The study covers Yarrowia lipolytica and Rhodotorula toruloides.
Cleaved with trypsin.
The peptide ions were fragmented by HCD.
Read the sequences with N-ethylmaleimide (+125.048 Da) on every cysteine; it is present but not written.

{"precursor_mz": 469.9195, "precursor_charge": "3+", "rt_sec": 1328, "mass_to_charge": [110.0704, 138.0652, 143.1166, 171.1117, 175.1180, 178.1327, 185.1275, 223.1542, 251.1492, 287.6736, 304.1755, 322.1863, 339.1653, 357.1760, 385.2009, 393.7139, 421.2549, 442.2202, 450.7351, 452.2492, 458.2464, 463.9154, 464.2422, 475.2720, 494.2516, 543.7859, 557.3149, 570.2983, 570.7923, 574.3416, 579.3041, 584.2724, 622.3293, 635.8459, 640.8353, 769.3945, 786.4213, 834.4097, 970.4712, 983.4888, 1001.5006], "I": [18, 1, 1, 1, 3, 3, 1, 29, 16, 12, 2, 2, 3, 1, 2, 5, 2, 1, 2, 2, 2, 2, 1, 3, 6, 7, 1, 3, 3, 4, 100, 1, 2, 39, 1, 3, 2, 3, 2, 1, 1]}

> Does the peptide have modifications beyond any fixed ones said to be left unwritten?
Negative.

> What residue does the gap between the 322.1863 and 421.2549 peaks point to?
Subtraction gives 99.0686, which matches the residue mass of valine (V) (99.0684).

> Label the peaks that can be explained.
y1 +R = 175.1180, y4 +SGR = 475.2720, y5 +V = 574.3416, y5²⁺ = 287.6736, y7 +PD = 786.4213, y7²⁺ = 393.7139, y8²⁺ +N = 450.7351, y9²⁺ +S = 494.2516, y10²⁺ +V = 543.7859, y11²⁺ +A = 579.3041, y12²⁺ +I = 635.8459, b2 +HI = 251.1492, b3 +A = 322.1863, b4 +V = 421.2549, b6 +SN = 622.3293, b8 +PD = 834.4097, y4-NH3 = 458.2464, y5-NH3 = 557.3149, y7-NH3 = 769.3945, y7-NH3²⁺ = 385.2009, y8-NH3²⁺ = 442.2202, y9-NH3 = 970.4712, y11-H2O²⁺ = 570.2983, y11-NH3²⁺ = 570.7923, b3-H2O = 304.1755, a2 = 223.1542, prec-H2O³⁺ = 463.9154, prec-NH3³⁺ = 464.2422, int AV-CO = 143.1166, int AV = 171.1117, int IA = 185.1275, immonium H = 110.0704

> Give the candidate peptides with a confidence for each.
HIAVSNPDVSGRR
Assignment confidence: 99%
Could also be: none

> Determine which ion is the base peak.
m/z 579.3041: y11²⁺, the last 11 residues (AVSNPDVSGRR), charge 2+.

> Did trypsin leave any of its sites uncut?
1, namely after R12.